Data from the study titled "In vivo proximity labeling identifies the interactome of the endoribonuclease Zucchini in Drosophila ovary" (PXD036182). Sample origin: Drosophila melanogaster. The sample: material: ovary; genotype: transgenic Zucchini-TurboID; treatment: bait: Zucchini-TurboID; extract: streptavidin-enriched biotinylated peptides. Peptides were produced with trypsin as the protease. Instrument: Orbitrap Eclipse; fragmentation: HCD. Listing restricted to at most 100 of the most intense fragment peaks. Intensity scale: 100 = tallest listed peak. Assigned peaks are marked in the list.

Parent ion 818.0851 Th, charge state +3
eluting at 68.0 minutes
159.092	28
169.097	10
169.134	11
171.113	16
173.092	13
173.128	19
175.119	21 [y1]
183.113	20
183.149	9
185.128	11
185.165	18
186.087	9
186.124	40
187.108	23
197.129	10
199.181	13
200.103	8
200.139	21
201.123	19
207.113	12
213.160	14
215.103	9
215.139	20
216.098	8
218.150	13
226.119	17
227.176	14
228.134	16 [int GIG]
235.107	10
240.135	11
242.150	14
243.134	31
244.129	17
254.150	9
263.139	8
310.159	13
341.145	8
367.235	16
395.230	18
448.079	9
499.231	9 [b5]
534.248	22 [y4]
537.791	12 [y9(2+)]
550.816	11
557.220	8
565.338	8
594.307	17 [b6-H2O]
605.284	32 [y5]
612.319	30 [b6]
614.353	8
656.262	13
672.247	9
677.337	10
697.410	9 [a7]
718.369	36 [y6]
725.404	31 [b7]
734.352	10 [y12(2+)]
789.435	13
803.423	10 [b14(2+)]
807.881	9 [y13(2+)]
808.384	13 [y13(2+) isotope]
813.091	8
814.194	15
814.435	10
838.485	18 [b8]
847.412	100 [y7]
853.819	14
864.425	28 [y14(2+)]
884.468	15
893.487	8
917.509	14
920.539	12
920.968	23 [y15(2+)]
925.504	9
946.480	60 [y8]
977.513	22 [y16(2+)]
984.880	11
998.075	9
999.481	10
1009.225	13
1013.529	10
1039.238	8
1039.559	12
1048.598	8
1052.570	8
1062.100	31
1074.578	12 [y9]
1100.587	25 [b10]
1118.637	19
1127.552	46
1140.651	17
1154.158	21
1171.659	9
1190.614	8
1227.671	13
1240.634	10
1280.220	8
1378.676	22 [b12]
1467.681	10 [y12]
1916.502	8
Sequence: C[Pyro-carbamidomethyl]GIGKLILFDYDKVELANMNR - 0.70 / none of these - 0.30